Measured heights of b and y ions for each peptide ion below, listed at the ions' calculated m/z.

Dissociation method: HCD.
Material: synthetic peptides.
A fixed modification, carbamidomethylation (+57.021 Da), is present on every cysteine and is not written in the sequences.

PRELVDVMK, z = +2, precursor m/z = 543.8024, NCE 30
<pre>
147.113;559 [y1]
254.161;23 [b2]
278.153;333 [y2]
355.695;131 [b6++]
377.222;271 [y3]
405.229;72 [b7++]
492.249;40 [y4]
595.356;20 [b5]
710.383;1000 [b6]
809.452;645 [b7]
833.444;25 [y7]
940.492;401 [b8]
</pre>

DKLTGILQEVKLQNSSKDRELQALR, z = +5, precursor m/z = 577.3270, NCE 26
<pre>
175.119;166 [y1]
244.129;378 [b2]
357.213;249 [b3]
371.229;78 [b7++]
434.909;75 [y11+++]
458.261;76 [b4]
500.780;99 [y8++]
515.282;225 [b5]
553.304;198 [y14+++]
564.828;806 [y9++]
596.003;239 [y15+++]
608.344;210 [y10++]
628.358;724 [b17+++]
628.366;724 [b6]
629.025;378 [y16+++]
651.860;198 [y11++]
672.039;566 [y17+++]
714.726;1000 [y18+++]
741.451;188 [b7]
752.420;924 [y19+++]
772.911;249 [y13++]
809.122;350 [y21+++]
829.453;109 [y14++]
</pre>

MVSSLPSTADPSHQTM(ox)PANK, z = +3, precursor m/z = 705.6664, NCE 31
<pre>
147.113;40 [y1]
231.116;381 [b2]
261.156;119 [y2]
318.148;93 [b3]
332.193;17 [y3]
339.168;30 [y6++]
405.180;55 [b4]
429.246;326 [y4]
471.727;24 [y8++]
515.243;8 [y9++]
518.264;32 [b5]
563.769;164 [y10++]
576.281;33 [y5]
621.283;42 [y11++]
656.801;26 [y12++]
677.329;64 [y6]
707.325;74 [y13++]
750.841;91 [y14++]
799.367;1000 [y15++]
805.387;45 [y7]
855.909;72 [y16++]
899.425;44 [y17++]
942.941;219 [y18++]
992.476;25 [y19++]
1029.478;18 [y9]
1126.531;302 [y10]
1241.558;68 [y11]
1312.595;25 [y12]
1413.643;18 [y13]
1500.675;14 [y14]
1597.728;31 [y15]
</pre>

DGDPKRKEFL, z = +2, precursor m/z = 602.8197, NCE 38
<pre>
132.102;62 [y1]
173.056;185 [b2]
279.170;137 [y2]
288.083;86 [b3]
385.135;5 [b4]
399.217;24 [b7++]
410.756;22 [y6++]
459.282;1000 [y7++]
463.738;55 [b8++]
516.795;11 [y8++]
536.308;39 [y4]
537.272;79 [b9++]
545.306;83 [y9++]
669.331;13 [b6]
692.409;80 [y5]
797.426;22 [b7]
820.504;103 [y6]
917.557;197 [y7]
926.469;30 [b8]
1032.584;7 [y8]
1073.537;4 [b9]
</pre>

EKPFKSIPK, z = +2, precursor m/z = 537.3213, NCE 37
<pre>
147.113;292 [y1]
244.166;1000 [y2]
258.145;62 [b2]
357.250;64 [y3]
360.226;16 [y6++]
408.753;438 [y7++]
444.282;162 [y4]
472.800;50 [y8++]
572.377;178 [y5]
630.361;12 [b5]
717.393;10 [b6]
719.445;170 [y6]
816.498;588 [y7]
830.477;26 [b7]
927.530;4 [b8]
</pre>

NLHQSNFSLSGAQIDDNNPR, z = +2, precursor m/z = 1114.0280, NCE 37
<pre>
175.119;122 [y1]
272.172;485 [y2]
365.193;855 [b3]
386.215;108 [y3]
493.252;224 [b4]
500.258;1000 [y4]
580.284;86 [b5]
615.284;752 [y5]
694.327;66 [b6]
730.311;195 [y6]
824.390;42 [y15++]
841.395;87 [b7]
843.396;152 [y7]
971.454;117 [y8]
1000.464;45 [y18++]
1042.491;82 [y9]
1099.513;334 [y10]
1186.545;438 [y11]
1299.629;190 [y12]
1386.661;214 [y13]
1533.729;181 [y14]
1647.772;124 [y15]
1734.804;255 [y16]
1862.863;66 [y17]
</pre>

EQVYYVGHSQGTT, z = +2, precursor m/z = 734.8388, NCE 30
<pre>
120.066;123 [y1]
221.113;96 [y2]
258.108;1000 [b2]
357.177;389 [b3]
406.193;26 [y4]
475.222;89 [y9++]
493.225;84 [y5]
520.240;70 [b4]
606.288;37 [y11++]
630.284;155 [y6]
683.304;33 [b5]
687.306;521 [y7]
786.374;464 [y8]
949.437;528 [y9]
976.452;66 [b8]
1112.501;550 [y10]
1191.543;44 [b10]
1211.569;286 [y11]
1248.564;38 [b11]
</pre>

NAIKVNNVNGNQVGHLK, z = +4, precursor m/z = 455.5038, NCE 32
<pre>
147.113;244 [y1]
186.087;268 [b2]
227.642;19 [y4++]
260.197;256 [y2]
277.176;29 [y5++]
299.171;89 [b3]
397.256;107 [y3]
398.227;58 [y7++]
426.738;175 [y8++]
427.248;165 [b8++]
454.277;1000 [y4]
483.759;314 [y9++]
533.294;70 [y10++]
553.346;565 [y5]
640.378;123 [b6]
647.337;33 [y12++]
681.404;191 [y6]
754.421;241 [b7]
795.447;119 [y7]
852.469;187 [y8]
853.489;108 [b8]
966.512;206 [y9]
967.532;94 [b9]
1065.580;27 [y10]
</pre>

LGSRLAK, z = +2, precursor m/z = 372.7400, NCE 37
<pre>
147.113;327 [y1]
171.113;52 [b2]
218.150;94 [y2]
258.145;76 [b3]
316.198;10 [y6++]
331.234;39 [y3]
414.246;260 [b4]
487.335;26 [y4]
527.330;57 [b5]
574.367;136 [y5]
598.367;61 [b6]
631.389;1000 [y6]
</pre>

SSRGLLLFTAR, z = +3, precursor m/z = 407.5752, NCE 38
<pre>
166.090;19 [b3++]
175.071;21 [b2]
175.119;1000 [y1]
246.156;155 [y2]
331.172;90 [b3]
347.204;508 [y3]
388.194;145 [b4]
494.272;727 [y4]
501.278;416 [b5]
607.356;214 [y5]
614.362;510 [b6]
727.446;77 [b7]
</pre>

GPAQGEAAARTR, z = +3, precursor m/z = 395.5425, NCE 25
<pre>
155.081;200 [b2]
175.119;22 [y1]
226.119;98 [b3]
323.193;44 [y6++]
354.177;29 [b4]
387.714;23 [y7++]
416.225;507 [y8++]
480.254;521 [y9++]
515.773;1000 [y10++]
</pre>

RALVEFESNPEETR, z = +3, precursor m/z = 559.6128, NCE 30
<pre>
175.119;37 [y1]
276.167;99 [y2]
285.174;32 [b5++]
316.156;542 [y5++]
341.230;61 [b3]
358.708;24 [b6++]
373.177;15 [y6++]
405.209;80 [y3]
423.229;13 [b7++]
440.298;250 [b4]
534.252;126 [y4]
569.341;724 [b5]
631.305;1000 [y5]
716.409;374 [b6]
745.348;137 [y6]
832.380;255 [y7]
845.452;285 [b7]
932.484;139 [b8]
961.422;53 [y8]
1046.526;130 [b9]
1108.491;14 [y9]
</pre>

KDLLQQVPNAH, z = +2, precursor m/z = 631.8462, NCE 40
<pre>
156.077;1000 [y1]
227.114;340 [y2]
244.129;214 [b2]
299.682;10 [b5++]
341.157;106 [y3]
357.213;176 [b3]
363.711;11 [b6++]
438.210;782 [y4]
470.297;53 [b4]
537.278;67 [y5]
598.356;32 [b5]
665.337;8 [y6]
726.414;33 [b6]
793.395;5 [y7]
825.483;36 [b7]
906.479;9 [y8]
922.536;2 [b8]
1019.563;4 [y9]
1036.579;4 [b9]
1107.616;4 [b10]
1134.590;2 [y10]
</pre>

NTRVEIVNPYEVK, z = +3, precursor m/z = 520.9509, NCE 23
<pre>
147.113;20 [y1]
246.181;56 [y2]
300.659;97 [b5++]
318.174;328 [y5++]
357.201;166 [b6++]
375.195;209 [y6++]
406.735;205 [b7++]
424.729;67 [y7++]
463.756;160 [b8++]
512.283;50 [b9++]
538.287;57 [y4]
600.310;356 [b5]
635.340;980 [y5]
673.377;25 [y11++]
713.394;1000 [b6]
723.901;62 [y12++]
749.383;769 [y6]
812.462;345 [b7]
848.451;116 [y7]
926.505;151 [b8]
961.535;18 [y8]
</pre>